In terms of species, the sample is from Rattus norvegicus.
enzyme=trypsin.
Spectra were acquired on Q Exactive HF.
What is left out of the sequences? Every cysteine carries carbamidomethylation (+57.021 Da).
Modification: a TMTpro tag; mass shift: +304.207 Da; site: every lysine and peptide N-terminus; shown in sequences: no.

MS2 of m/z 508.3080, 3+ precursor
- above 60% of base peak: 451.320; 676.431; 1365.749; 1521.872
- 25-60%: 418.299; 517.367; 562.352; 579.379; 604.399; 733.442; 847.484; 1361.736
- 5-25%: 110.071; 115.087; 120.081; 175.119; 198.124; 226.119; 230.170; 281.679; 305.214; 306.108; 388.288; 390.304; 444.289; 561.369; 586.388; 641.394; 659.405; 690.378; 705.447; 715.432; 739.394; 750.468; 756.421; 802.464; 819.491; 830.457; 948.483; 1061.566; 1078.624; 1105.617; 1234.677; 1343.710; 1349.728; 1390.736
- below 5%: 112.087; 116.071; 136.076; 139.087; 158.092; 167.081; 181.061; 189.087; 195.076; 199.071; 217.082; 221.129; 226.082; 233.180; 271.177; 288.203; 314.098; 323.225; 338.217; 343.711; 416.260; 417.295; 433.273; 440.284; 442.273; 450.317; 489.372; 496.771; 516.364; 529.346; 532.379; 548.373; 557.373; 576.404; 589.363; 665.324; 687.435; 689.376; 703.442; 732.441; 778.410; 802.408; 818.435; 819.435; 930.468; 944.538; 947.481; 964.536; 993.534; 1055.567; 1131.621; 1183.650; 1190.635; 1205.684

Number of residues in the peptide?
8 residues long.

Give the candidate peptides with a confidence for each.
* IVSENPQK: very strong, 99%

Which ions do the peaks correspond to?
189.087 [internal SE-CO], 198.124 [internal PQ-CO], 199.071 [internal SE-H2O], 217.082 [internal SE], 226.119 [internal PQ], 281.679 [y2-NH3++], 305.214 [cleaved tag], 390.304 [a1], 418.299 [b1], 451.320 [y1], 489.372 [a2], 517.367 [b2], 561.369 [y2-H2O], 562.352 [y2-NH3], 576.404 [a3], 579.379 [y2], 586.388 [b3-H2O], 604.399 [b3], 659.405 [y3-NH3], 676.431 [y3], 705.447 [a4], 715.432 [b4-H2O], 733.442 [b4], 819.491 [a5], 830.457 [b5-NH3], 847.484 [b5], 944.538 [b6], 1055.567 [b7-NH3], 1105.617 [y7]
Another precursor seems to contribute: RLEQCLQLR, charge 3, m/z 507.29; its peaks: 175.119 [y1], 288.203 [y2], 416.260 [y3], 529.346 [y4], 689.376 [y5], 703.442 [b3]